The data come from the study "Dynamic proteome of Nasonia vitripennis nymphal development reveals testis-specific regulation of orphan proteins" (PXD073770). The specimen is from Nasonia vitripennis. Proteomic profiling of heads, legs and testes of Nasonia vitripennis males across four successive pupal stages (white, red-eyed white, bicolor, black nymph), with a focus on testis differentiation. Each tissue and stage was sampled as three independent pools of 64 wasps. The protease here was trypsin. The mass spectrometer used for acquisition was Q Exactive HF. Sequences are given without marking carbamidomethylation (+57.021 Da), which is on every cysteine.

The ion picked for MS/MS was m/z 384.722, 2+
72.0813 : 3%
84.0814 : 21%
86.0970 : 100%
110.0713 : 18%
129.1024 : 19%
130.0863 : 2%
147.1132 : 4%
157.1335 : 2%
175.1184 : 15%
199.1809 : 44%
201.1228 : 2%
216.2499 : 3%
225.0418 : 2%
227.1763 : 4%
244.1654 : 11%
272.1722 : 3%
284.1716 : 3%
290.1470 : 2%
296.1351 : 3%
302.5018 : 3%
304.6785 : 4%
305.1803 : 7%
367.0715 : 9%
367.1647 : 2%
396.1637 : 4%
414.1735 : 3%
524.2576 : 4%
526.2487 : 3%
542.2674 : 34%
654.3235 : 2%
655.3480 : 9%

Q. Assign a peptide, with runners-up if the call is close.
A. LLSNGHK
Assignment confidence: secure

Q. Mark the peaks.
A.
| m/z | ion |
|---|---|
| 84.0814 | immonium K-NH3 |
| 86.0970 | immonium L/I |
| 110.0713 | immonium H |
| 129.1024 | y1-H2O |
| 130.0863 | y1-NH3 |
| 147.1132 | y1 |
| 199.1809 | a2 |
| 201.1228 | internal LS |
| 227.1763 | b2 |
| 284.1716 | y2 |
| 396.1637 | internal SNGH |
| 524.2576 | y5-H2O |
| 542.2674 | y5 |
| 655.3480 | y6 |

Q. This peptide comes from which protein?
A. Apolipophorins (100120378, A0A7M7G5E8), residues 1146 to 1152.

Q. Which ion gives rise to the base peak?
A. Ion: immonium L/I. m/z: 86.0970. Corresponds to the immonium ion of leucine or isoleucine.

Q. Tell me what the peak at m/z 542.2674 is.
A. For m/z 542.2674, the assignment is y5: the last 5 residues (SNGHK), charge 1+.

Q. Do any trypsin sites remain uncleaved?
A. None.